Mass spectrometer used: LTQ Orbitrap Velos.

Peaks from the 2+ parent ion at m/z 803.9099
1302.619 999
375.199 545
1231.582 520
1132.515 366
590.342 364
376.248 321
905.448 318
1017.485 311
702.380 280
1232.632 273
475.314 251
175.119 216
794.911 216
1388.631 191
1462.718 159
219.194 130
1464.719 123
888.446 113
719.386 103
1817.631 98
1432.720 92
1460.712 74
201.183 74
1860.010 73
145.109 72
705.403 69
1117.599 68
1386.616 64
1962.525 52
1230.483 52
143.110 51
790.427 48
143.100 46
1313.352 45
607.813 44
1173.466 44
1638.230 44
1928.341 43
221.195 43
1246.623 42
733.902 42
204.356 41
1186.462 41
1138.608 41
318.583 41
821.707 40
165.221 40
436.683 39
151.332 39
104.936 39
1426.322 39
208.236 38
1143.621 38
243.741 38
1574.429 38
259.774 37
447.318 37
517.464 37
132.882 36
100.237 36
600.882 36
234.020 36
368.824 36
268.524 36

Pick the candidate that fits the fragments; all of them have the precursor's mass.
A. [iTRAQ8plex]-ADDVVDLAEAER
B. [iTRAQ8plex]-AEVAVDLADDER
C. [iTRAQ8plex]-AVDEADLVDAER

C

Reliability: very high, 99%
Fragment ions: 175.12: y1+, 375.20: y3+, 376.25: b1+, 447.32: a2+, 475.31: b2+, 590.34: b3+, 702.38: y6+, 719.39: b4+, 790.43: b5+, 794.91: p-H2O++, 888.45: y8+, 905.45: b6+, 1017.49: y9+, 1117.60: b8+, 1132.52: y10+, 1231.58: y11+, 1232.63: b9+, 1432.72: b11+